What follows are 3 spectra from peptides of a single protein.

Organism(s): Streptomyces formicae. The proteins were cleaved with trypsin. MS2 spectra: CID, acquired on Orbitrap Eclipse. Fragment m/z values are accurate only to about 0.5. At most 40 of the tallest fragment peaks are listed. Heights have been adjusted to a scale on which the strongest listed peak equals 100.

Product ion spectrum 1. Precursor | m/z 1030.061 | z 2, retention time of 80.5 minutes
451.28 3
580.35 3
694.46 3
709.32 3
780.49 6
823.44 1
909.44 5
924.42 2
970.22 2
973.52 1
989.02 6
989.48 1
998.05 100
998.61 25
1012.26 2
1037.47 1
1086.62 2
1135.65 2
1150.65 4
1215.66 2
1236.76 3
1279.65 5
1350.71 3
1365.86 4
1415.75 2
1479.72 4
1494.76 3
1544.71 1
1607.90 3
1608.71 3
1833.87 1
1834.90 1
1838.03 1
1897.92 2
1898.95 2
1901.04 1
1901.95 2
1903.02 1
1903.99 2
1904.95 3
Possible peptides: {"(+304.21)-M(+15.99)IEETLLEAEEK(+304.21)": 0.99}
Assignments:
451.28: y1
580.35: y2
694.46: b3
709.32: y3
780.49: y4
823.44: b4
909.44: y5
924.42: b5
1037.47: b6
1135.65: y7
1150.65: b7
1236.76: y8
1279.65: b8
1350.71: b9
1365.86: y9
1479.72: b10
1494.76: y10
1607.90: y11

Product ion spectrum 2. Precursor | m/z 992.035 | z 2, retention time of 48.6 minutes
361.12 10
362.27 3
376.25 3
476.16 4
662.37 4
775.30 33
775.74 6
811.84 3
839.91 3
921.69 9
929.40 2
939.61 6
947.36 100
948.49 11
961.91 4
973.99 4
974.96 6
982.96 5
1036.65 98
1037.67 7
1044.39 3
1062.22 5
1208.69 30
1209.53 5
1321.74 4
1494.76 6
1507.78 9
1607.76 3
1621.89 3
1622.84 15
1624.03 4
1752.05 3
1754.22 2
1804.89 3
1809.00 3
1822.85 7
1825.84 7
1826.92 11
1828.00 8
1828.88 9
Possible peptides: {"(+304.21)-AIK(+304.21)DGDIGEDEGR": 0.99}
Assignments:
361.12: y3
362.27: y3 isotope
376.25: b1
476.16: y4
662.37: y6
775.30: y7
921.69: b3
929.40: y9-18
947.36: y9
948.49: y9 isotope
982.96: precursor-18^2+
1036.65: b4
1037.67: b4 isotope
1044.39: y10-18
1208.69: b6
1209.53: b6 isotope
1321.74: b7
1494.76: y11
1507.78: b9
1607.76: y12
1622.84: b10
1624.03: b10 isotope
1752.05: b11
1809.00: b12

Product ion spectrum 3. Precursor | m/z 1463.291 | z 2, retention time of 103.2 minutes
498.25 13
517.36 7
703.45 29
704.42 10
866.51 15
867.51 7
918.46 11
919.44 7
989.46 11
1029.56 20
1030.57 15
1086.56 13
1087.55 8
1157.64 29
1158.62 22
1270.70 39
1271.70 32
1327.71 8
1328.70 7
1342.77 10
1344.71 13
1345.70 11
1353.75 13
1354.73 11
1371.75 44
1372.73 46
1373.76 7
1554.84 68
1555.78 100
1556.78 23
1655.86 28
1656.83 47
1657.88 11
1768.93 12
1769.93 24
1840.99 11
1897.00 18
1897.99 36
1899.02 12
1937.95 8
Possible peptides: {"(+304.21)-IVADYYGALTPINQLASFSVPEPR": 0.99}
Assignments:
498.25: y4
517.36: b2
703.45: b4
704.42: b4 isotope
866.51: b5
867.51: b5 isotope
918.46: y8
919.44: y8 isotope
989.46: y9
1029.56: b6
1086.56: b7
1087.55: b7 isotope
1157.64: b8
1158.62: b8 isotope
1270.70: b9
1271.70: b9 isotope
1327.71: y12-17
1328.70: y12-17 isotope
1344.71: y12
1345.70: y12 isotope
1353.75: b10-18
1354.73: b10-18 isotope
1371.75: b10
1372.73: b10 isotope
1554.84: y14
1655.86: y15
1768.93: y16
1897.00: y18

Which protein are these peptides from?
Ribosome-recycling factor (frr, A0A291QH91).

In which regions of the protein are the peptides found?
MIEETLLEAEEK (1-12), IVADYYGALTPINQLASFSVPEPR (40-63), AIKDGDIGEDEGR (142-154).

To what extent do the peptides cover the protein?
The covered part amounts to 49 of 185 residues (26%).